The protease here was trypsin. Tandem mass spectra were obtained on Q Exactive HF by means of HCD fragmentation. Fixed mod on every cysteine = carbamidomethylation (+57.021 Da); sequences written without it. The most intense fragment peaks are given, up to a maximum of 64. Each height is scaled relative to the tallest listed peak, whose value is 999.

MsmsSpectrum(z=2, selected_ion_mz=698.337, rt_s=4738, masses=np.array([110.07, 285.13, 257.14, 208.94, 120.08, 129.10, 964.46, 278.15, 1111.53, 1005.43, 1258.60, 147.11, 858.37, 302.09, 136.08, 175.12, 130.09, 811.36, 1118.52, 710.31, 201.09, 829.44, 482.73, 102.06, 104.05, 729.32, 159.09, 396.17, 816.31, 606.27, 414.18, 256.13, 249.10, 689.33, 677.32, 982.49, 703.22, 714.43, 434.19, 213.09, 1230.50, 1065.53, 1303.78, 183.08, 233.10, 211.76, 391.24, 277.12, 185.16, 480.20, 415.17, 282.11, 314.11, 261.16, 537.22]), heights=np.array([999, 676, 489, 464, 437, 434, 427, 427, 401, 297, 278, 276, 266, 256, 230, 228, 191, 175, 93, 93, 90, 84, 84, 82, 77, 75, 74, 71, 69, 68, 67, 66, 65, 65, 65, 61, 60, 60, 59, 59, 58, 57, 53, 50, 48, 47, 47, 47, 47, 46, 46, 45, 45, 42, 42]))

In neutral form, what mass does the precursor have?
1394.659 Da, i.e. (m/z − 1.00728) × 2.

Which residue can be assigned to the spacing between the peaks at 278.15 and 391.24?
A difference of 113.09 is observed; it matches leucine or isoleucine (L/I), residue mass 113.08.

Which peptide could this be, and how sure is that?
HFEESVEFLMK
Estimated confidence: secure

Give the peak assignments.
147.11 is y1 +K, 278.15 is y2 +M, 391.24 is y3 +L, 982.49 is y8, 1111.53 is y9 +E, 1258.60 is y10 +F, 285.13 is b2 +HF, 414.18 is b3 +E, 729.32 is b6 +ESV, 858.37 is b7 +E, 1005.43 is b8 +F, 1118.52 is b9 +L, 129.10 is y1-H2O, 130.09 is y1-NH3, 396.17 is b3-H2O, 257.14 is a2, 689.33 is p-H2O++, 261.16 is FL internal, 277.12 is FE internal, 102.06 is E immonium, 104.05 is M immonium, 110.07 is H immonium, 120.08 is F immonium